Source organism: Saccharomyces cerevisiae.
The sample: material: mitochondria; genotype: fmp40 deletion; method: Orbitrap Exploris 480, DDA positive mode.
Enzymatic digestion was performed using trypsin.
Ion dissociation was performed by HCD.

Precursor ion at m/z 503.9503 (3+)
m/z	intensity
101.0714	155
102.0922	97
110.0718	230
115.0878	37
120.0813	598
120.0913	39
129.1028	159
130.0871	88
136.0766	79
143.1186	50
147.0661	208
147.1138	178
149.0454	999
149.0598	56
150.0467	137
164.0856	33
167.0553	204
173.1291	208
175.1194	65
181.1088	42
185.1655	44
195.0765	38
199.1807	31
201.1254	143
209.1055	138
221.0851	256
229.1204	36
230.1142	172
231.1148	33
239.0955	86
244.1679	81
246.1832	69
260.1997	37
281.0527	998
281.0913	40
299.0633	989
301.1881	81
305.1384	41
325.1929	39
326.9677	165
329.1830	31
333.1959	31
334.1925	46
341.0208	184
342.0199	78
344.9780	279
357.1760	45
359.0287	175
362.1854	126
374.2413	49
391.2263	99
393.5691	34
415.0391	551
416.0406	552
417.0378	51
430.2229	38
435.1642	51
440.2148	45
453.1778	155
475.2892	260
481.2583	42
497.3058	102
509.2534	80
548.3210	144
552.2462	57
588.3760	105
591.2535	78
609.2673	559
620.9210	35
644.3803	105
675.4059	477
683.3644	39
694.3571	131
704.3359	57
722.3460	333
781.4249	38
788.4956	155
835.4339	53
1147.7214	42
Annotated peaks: b6 = 609.2673 | y6 = 675.4059 | b7 = 722.3460 | y4 = 475.2892 | immonium H = 110.0718 | y1 = 147.1138 | y1-H2O = 129.1028 | y7 = 788.4956 | b4 = 453.1778 | immonium Q = 101.0714 | b2 = 209.1055 | a7 = 694.3571 | y5 = 588.3760 | y1-NH3 = 130.0871 | b6-H2O = 591.2535 | y2 = 246.1832 | b5 = 552.2462 | b7-H2O = 704.3359 | b8 = 835.4339 | b4-H2O = 435.1642 | y3 = 374.2413 | a2 = 181.1088 | b6++ = 305.1384 | int. TQV = 329.1830
Likeliest peptide: HAN(deam)EVGLLSITQVK
ID confidence: secure, 98%
Competing matches: none close
Modifications: deamidation on N3
Monoisotopic mass: 1508.8199 Da
Backbone bonds with an ion: 11 of 13
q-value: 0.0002
Species: Saccharomyces cerevisiae
Neutral mass: 1508.829 Da
Order not fixed by the main ion series: H1-A2, N3-E4